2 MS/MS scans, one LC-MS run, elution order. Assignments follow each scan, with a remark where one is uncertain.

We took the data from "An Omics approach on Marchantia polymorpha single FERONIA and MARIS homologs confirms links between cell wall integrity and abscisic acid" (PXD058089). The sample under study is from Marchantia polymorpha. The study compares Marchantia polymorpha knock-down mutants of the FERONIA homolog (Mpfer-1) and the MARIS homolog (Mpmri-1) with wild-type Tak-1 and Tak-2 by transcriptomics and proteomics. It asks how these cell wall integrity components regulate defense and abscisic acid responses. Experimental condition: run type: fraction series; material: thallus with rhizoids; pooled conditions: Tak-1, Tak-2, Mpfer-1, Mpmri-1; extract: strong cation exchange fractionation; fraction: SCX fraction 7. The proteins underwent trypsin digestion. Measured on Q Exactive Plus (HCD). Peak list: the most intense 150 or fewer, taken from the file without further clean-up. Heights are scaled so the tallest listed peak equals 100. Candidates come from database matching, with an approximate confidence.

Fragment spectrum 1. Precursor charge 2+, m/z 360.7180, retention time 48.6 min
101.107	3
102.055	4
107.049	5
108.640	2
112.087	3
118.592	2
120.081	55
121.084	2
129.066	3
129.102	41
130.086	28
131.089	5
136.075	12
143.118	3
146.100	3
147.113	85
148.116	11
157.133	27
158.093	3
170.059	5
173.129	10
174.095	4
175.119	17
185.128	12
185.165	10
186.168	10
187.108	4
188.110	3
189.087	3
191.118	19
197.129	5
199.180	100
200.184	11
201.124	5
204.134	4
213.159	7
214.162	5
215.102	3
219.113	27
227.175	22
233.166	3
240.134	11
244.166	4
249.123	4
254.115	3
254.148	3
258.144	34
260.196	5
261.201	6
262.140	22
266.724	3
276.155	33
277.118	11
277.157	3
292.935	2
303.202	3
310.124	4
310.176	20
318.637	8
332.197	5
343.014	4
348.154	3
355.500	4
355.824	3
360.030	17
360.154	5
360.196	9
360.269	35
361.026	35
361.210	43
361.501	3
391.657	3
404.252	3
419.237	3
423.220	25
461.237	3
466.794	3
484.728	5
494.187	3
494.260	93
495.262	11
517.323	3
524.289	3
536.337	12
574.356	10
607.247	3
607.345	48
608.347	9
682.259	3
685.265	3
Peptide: unknown

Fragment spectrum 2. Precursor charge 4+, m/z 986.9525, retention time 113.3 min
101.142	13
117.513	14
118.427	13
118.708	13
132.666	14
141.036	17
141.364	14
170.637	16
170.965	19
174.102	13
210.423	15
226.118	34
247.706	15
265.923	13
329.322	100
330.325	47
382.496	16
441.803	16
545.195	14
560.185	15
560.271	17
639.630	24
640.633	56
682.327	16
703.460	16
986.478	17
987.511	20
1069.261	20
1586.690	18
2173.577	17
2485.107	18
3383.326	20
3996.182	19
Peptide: no confident match